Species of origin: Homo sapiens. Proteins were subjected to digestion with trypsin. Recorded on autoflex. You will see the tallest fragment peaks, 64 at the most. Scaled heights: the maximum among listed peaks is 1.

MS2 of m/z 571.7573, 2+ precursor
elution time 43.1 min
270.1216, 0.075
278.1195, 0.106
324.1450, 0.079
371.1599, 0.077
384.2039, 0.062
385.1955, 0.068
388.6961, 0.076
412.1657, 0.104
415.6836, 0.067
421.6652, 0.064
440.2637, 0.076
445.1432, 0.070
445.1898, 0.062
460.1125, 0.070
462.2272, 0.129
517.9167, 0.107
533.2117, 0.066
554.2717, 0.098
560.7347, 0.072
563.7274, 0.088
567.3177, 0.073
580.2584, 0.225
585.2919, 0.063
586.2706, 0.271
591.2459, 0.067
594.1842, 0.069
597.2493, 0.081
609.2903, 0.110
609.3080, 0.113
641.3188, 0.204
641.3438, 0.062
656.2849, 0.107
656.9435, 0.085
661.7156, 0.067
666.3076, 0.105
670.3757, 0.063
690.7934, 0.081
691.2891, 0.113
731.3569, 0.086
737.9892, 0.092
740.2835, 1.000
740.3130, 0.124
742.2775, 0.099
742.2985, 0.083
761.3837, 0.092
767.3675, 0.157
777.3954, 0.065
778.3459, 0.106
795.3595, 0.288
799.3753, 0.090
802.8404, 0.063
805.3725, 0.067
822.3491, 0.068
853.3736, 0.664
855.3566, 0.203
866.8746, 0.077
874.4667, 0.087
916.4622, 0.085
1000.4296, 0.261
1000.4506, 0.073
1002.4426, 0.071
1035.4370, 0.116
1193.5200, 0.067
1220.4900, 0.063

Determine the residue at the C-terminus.
Lysine, symbol K.

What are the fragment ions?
[(580.2584, "y4"), (740.2835, "y5 +C[Carbamidomethyl]"), (853.3736, "y6 +L"), (1000.4506, "y7 +F"), (594.1842, "int C[Carbamidomethyl]C[Carbamidomethyl]LC[Carbamidomethyl]")]

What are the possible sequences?
AAFLC[Carbamidomethyl]C[Carbamidomethyl]LC[Carbamidomethyl]K
P(correct): 99%

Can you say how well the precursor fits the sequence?
The theoretical value, m/z 571.7614, yields a relative error of -7.2 ppm.